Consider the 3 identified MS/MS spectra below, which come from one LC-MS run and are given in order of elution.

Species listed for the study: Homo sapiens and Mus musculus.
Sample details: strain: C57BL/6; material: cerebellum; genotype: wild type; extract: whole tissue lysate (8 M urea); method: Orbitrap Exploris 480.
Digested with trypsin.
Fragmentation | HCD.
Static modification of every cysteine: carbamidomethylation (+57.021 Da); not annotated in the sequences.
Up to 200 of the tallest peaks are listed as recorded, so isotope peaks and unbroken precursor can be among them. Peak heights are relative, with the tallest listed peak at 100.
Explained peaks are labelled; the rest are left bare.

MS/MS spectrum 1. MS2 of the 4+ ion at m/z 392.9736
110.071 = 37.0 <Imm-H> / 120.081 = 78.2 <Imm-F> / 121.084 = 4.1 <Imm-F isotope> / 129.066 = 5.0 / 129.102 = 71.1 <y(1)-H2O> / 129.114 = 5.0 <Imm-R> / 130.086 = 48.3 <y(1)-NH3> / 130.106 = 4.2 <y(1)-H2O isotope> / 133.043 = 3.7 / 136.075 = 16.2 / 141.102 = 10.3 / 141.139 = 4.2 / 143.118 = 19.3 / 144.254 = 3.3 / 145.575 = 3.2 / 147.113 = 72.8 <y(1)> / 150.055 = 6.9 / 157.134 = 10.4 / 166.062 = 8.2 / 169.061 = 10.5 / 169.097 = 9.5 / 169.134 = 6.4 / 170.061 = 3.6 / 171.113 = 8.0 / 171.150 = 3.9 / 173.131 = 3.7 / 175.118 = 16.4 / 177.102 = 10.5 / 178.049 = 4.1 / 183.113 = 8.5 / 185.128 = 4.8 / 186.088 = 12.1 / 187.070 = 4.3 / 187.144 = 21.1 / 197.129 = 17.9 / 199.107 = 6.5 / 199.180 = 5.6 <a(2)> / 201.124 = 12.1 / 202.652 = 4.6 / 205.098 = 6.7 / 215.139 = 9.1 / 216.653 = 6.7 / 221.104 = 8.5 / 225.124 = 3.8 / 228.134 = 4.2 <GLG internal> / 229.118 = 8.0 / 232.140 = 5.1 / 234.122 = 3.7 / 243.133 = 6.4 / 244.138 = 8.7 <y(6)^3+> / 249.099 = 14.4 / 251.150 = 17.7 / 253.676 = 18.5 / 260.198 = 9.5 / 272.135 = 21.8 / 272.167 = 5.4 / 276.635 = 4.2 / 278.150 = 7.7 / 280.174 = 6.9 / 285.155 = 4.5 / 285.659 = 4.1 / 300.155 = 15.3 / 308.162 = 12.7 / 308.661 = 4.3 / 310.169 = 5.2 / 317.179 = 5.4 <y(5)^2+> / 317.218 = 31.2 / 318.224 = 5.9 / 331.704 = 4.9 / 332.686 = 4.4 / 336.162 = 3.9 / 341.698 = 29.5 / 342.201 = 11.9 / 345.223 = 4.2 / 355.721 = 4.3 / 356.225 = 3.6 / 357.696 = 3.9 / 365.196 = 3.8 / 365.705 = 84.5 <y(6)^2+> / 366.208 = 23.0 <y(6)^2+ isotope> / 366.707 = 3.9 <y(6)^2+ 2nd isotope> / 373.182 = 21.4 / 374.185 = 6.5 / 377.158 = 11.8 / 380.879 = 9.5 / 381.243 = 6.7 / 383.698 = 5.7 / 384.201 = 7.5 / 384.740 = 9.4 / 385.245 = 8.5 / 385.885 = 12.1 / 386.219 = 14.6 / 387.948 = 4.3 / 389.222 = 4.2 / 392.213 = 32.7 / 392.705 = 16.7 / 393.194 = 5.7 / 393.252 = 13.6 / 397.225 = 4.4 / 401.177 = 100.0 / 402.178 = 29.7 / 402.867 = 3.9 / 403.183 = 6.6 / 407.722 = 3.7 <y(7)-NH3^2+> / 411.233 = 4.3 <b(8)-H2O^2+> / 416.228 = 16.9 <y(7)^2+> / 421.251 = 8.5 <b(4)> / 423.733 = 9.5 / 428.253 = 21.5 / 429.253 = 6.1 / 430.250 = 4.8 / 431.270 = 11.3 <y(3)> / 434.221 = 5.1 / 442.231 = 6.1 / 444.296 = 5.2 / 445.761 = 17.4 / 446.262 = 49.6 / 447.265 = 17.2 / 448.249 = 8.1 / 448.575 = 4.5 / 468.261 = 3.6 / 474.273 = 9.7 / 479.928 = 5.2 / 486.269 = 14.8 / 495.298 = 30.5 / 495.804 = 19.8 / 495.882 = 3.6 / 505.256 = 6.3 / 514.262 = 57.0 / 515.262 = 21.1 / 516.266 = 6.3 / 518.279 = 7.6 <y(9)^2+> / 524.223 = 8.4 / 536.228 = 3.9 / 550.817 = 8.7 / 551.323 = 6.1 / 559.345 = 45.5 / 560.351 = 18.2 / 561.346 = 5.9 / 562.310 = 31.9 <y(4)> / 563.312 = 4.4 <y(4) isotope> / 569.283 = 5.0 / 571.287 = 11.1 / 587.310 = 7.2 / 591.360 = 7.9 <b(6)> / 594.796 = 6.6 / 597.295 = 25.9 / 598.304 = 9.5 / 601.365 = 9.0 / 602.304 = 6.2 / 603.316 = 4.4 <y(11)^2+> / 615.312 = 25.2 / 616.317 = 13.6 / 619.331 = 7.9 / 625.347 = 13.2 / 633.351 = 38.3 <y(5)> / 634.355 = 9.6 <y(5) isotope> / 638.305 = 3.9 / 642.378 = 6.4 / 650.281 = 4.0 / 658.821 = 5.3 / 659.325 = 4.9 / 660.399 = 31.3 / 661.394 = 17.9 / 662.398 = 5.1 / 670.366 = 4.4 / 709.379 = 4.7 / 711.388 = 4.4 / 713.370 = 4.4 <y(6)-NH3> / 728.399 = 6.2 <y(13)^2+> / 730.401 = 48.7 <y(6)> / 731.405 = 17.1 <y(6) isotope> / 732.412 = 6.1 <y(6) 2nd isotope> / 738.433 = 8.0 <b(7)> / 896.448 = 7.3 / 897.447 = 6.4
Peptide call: ILHGLGFTPAMQRK [99%]
Precursor error: -0.3 ppm
Intensity explained: 30%
Apparently also in the isolation window: RDELTLEGIK, 3+, precursor 391.89. Ions: y(2) 260.198, b(2) 272.135, y(3) 317.218, b(3) 401.177, y(4) 446.262, b(4) 514.262, y(5) 559.345, b(5) 615.312

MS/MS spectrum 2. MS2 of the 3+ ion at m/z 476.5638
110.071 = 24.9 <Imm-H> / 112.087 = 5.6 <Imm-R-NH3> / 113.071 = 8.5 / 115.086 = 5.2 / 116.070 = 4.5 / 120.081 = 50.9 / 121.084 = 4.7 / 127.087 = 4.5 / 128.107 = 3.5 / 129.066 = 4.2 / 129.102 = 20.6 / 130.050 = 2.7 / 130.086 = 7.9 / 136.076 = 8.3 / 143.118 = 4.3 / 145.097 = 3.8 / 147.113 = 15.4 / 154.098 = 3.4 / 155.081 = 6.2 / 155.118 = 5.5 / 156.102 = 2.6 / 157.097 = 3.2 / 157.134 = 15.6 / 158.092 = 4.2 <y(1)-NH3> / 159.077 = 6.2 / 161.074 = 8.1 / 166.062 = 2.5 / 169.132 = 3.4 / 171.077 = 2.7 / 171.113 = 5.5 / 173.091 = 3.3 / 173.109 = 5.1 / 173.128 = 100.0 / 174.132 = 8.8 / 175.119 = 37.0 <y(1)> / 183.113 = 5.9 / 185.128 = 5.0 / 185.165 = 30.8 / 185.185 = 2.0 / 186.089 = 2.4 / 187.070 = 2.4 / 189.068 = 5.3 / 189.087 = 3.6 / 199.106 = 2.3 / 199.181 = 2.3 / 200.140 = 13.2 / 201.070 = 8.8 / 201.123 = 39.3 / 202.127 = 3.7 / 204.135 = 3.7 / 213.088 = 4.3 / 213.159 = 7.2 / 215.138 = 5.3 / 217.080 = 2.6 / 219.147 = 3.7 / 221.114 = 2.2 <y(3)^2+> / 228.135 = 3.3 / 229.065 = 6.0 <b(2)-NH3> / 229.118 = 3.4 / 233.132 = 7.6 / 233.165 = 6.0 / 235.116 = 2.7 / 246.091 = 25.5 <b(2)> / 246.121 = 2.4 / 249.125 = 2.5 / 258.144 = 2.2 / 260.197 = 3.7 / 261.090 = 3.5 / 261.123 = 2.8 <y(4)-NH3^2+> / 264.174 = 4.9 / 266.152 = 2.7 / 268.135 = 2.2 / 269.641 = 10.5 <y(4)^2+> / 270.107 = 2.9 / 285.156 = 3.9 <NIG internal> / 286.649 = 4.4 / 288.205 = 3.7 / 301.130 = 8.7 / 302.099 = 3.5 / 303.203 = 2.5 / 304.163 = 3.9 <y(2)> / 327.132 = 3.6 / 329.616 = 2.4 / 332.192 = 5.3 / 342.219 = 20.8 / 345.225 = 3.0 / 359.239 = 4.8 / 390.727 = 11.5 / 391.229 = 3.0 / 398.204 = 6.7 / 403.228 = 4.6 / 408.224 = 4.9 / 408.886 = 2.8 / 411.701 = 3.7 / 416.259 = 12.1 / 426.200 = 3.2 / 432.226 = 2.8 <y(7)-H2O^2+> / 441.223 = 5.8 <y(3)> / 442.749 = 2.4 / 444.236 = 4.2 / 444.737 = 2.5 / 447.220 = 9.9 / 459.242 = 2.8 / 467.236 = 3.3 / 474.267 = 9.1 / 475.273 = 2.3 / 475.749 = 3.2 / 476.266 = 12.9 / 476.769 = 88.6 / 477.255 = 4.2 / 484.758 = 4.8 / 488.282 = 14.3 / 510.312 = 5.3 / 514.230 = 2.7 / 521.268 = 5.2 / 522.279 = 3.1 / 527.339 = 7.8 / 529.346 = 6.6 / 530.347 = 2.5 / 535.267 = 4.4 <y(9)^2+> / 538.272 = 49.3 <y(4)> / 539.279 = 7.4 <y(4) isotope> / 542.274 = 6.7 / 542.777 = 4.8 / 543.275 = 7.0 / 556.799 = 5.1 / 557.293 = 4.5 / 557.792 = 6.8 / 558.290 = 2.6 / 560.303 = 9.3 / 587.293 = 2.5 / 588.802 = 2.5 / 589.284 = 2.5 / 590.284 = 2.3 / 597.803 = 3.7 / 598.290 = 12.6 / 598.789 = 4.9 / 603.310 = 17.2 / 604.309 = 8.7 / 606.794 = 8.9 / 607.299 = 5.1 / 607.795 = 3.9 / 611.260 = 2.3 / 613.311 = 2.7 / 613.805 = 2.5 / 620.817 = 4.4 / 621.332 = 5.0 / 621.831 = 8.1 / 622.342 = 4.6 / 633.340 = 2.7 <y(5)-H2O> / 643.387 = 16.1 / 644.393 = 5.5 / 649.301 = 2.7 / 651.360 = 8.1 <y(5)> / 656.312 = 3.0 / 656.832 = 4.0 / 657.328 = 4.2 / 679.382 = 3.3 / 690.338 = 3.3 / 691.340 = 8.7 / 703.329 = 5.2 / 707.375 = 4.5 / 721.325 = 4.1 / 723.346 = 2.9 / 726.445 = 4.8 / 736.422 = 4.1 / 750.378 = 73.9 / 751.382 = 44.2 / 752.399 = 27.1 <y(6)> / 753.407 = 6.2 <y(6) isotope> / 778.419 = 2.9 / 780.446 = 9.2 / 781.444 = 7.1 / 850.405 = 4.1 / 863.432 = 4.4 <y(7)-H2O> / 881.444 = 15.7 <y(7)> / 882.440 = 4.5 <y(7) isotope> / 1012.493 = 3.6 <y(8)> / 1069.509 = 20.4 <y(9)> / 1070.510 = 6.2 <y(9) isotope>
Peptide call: MNIGMETLPHER [99%]
Precursor error: -0.1 ppm
Intensity explained: 20%
Apparently also in the isolation window: TVFDEAIR, 2+, precursor 475.75. Ions: b(2) 201.123, y(2) 288.205, y(3) 359.239, y(4) 488.282, y(5) 603.310, y(6) 750.378

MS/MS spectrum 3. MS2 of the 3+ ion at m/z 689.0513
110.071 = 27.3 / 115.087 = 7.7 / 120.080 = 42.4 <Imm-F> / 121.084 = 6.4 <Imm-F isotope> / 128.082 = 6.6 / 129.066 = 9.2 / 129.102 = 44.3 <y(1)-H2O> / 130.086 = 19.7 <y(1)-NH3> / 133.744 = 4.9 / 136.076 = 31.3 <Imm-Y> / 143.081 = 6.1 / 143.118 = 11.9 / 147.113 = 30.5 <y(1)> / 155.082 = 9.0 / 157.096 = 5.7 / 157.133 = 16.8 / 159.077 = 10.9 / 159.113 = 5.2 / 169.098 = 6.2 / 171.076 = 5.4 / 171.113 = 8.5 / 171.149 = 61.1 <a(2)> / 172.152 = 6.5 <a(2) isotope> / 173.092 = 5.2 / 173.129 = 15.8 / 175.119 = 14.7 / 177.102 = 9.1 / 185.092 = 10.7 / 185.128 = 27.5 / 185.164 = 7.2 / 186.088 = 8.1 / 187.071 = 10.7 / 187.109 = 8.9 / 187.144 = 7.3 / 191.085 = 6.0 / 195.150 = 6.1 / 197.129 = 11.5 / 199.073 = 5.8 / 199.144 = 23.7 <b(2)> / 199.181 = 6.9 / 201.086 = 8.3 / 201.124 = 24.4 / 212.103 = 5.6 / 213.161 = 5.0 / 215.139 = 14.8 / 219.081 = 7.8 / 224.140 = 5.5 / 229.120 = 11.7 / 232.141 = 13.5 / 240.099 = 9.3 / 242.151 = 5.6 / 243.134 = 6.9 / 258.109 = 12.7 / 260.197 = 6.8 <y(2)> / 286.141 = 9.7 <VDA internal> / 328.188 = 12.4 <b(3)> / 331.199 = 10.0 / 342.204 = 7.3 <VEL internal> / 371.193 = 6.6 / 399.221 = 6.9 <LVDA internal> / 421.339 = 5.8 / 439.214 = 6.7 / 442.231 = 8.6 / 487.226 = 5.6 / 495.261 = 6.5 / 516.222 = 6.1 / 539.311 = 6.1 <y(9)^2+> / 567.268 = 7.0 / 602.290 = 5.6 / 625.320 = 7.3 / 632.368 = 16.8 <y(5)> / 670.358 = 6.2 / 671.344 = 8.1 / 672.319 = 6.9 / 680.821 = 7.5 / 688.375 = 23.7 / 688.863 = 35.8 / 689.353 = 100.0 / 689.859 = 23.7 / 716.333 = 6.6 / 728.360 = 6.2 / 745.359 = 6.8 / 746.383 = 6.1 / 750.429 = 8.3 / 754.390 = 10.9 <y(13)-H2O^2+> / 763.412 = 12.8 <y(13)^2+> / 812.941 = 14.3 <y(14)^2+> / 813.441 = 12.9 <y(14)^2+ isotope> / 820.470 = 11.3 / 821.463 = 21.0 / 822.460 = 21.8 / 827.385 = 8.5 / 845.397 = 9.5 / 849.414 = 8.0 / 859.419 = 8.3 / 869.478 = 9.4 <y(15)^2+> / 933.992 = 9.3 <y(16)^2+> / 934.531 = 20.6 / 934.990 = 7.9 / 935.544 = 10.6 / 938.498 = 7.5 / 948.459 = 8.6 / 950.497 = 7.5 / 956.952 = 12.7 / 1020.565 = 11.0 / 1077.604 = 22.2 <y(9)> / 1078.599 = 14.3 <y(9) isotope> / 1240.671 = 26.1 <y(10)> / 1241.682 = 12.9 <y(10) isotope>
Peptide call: VVELVDAVYGPYKPFQLK [99%]
Precursor error: +1.2 ppm
Intensity explained: 34%